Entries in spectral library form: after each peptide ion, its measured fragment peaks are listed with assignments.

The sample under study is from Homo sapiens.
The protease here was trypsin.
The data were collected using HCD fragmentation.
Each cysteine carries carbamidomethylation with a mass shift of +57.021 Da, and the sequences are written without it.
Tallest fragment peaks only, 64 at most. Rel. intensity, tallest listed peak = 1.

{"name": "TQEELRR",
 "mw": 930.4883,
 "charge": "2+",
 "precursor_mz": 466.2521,
 "mz": [101.071, 110.072, 112.087, 119.082, 129.103, 147.113, 148.514, 157.109, 158.093, 175.119, 178.310, 178.317, 186.088, 195.077, 202.119, 212.103, 213.087, 222.656, 230.114, 258.109, 287.177, 288.203, 314.194, 331.220, 335.206, 342.130, 351.699, 359.157, 398.210, 407.215, 415.728, 418.699, 426.721, 427.279, 431.216, 435.726, 439.728, 444.239, 444.305, 448.734, 449.228, 457.247, 457.741, 488.200, 528.278, 546.290, 556.321, 573.348, 574.321, 642.357, 660.368, 667.351, 684.379, 685.363, 697.398, 702.390, 713.358, 729.389, 731.369, 757.384, 775.395, 796.395, 813.422, 817.440],
 "RelativeIntensity": [0.03, 0.04, 0.17, 0.37, 0.10, 0.05, 0.06, 0.04, 0.04, 0.71, 0.08, 0.17, 0.06, 0.15, 0.04, 0.07, 0.05, 0.08, 0.56, 0.03, 0.24, 0.04, 0.09, 0.05, 0.04, 0.03, 0.09, 0.12, 0.16, 0.13, 0.30, 0.10, 0.11, 0.13, 0.03, 0.03, 0.12, 1.00, 0.18, 0.12, 0.06, 0.29, 0.18, 0.08, 0.06, 0.07, 0.22, 0.10, 0.05, 0.11, 0.08, 0.04, 0.09, 0.82, 0.04, 0.29, 0.04, 0.06, 0.03, 0.38, 0.37, 0.14, 0.06, 0.04],
 "label": ["imm Q", "", "imm R-NH3", "", "", "", "", "y1-H2O", "y1-NH3", "y1", "", "", "", "", "a2", "b2-H2O", "b2-NH3", "", "b2", "internal-QE", "y4 2+", "", "y2-NH3", "y2", "", "b3-NH3", "y5 2+", "b3", "", "y6-NH3 2+", "y6 2+", "", "", "y3-NH3", "", "", "", "", "y3", "", "", "precursor-H2O 2+", "precursor-NH3 2+", "b4", "internal-EELR", "", "y4-NH3", "y4", "", "", "", "", "y5-H2O", "y5-NH3", "", "y5", "", "a6", "", "b6", "", "", "y6-NH3", ""]}
Match confidence: confident

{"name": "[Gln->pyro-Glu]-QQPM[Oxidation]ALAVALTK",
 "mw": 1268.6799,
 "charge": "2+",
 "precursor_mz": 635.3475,
 "mz": [120.081, 129.066, 129.102, 130.086, 142.110, 143.118, 147.113, 170.105, 181.097, 187.144, 200.140, 203.103, 212.103, 215.139, 218.150, 231.098, 240.098, 244.166, 245.096, 248.161, 316.133, 337.151, 345.141, 361.245, 391.235, 429.218, 432.283, 458.226, 483.804, 484.187, 500.255, 506.798, 515.803, 531.351, 555.224, 602.272, 602.388, 603.349, 621.279, 670.360, 698.352, 709.760, 714.356, 715.472, 731.773, 731.827, 739.345, 773.309, 783.444, 786.509, 789.341, 811.436, 828.350, 828.846, 837.357, 845.864, 846.362, 869.546, 924.520, 933.544, 933.958, 966.599, 1030.597, 1038.562],
 "RelativeIntensity": [0.06, 0.03, 0.06, 0.03, 0.04, 0.03, 0.08, 0.02, 0.03, 0.09, 0.03, 0.07, 0.03, 0.03, 0.04, 0.07, 0.04, 0.08, 0.12, 0.07, 0.09, 0.03, 0.07, 0.03, 0.02, 0.04, 0.07, 0.03, 0.12, 0.06, 0.03, 0.02, 1.00, 0.05, 0.05, 0.02, 0.15, 0.03, 0.04, 0.03, 0.12, 0.03, 0.02, 0.09, 0.03, 0.03, 0.02, 0.02, 0.02, 0.19, 0.02, 0.10, 0.02, 0.03, 0.08, 0.02, 0.13, 0.02, 0.03, 0.06, 0.03, 0.04, 0.06, 0.06],
 "label": ["", "", "y1-H2O", "y1-NH3", "", "", "y1", "", "", "internal-LT-CO", "", "", "a2", "internal-LT", "", "", "b2", "", "internal-PM[Oxidation]", "y2", "internal-PM[Oxidation]A", "b3", "", "y3", "", "internal-PM[Oxidation]AL", "y4", "", "y10-CH4SO 2+", "b4", "internal-PM[Oxidation]ALA", "y10-H2O 2+", "y10 2+", "y5", "b5", "", "y6", "precursor-CH4SO 2+", "", "", "", "", "", "y7", "", "", "b7", "", "", "y8", "", "", "", "", "", "", "", "y9-CH4SO", "", "y9", "", "y10-CH4SO", "y10", ""]}
Match confidence: confident

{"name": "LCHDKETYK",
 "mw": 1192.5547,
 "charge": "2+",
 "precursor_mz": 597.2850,
 "mz": [110.071, 129.102, 130.086, 131.118, 136.076, 147.113, 157.134, 178.315, 189.087, 246.127, 253.093, 257.096, 258.109, 259.093, 260.107, 262.102, 274.122, 276.119, 292.166, 298.097, 302.161, 304.113, 310.176, 320.172, 409.156, 411.181, 411.224, 413.125, 442.701, 450.185, 451.723, 460.728, 510.234, 515.228, 524.232, 526.208, 531.738, 532.232, 534.262, 540.267, 540.743, 542.776, 551.781, 579.767, 580.284, 588.280, 611.280, 654.304, 668.362, 756.332, 765.335, 774.343, 783.344, 783.390, 792.351, 866.384, 884.395, 902.438, 920.448, 934.373, 1029.447, 1047.458, 1065.470, 1080.479],
 "RelativeIntensity": [0.10, 0.20, 0.13, 0.25, 0.06, 0.33, 0.06, 0.21, 0.04, 0.13, 0.09, 0.12, 0.11, 0.09, 0.07, 0.10, 0.28, 0.12, 0.04, 0.04, 0.04, 0.06, 0.16, 0.05, 0.03, 0.16, 0.14, 0.03, 0.04, 0.03, 0.08, 0.92, 0.13, 0.04, 0.06, 0.14, 0.11, 0.08, 0.08, 0.08, 0.93, 0.05, 0.09, 0.17, 0.03, 0.28, 0.04, 0.06, 0.28, 0.05, 0.10, 0.09, 0.09, 0.37, 0.03, 0.08, 0.14, 0.09, 1.00, 0.06, 0.11, 0.20, 0.08, 0.06],
 "label": ["imm H", "y1-H2O", "y1-NH3", "", "imm Y", "y1", "", "", "", "a2", "internal-HD", "", "", "", "", "", "b2", "", "y2-H2O", "internal-CH", "", "", "y2", "", "", "b3", "y3", "internal-CHD", "b7 2+", "", "y7-H2O 2+", "y7 2+", "internal-HDKE", "b8-H2O 2+", "b8 2+", "b4", "y8-H2O 2+", "y8-NH3 2+", "", "y4", "y8 2+", "", "", "", "", "precursor-H2O 2+", "", "b5", "y5", "", "b6-H2O", "", "b6", "y6", "", "b7-H2O", "b7", "y7-H2O", "y7", "", "b8-H2O", "b8", "", "y8"]}
Match confidence: confident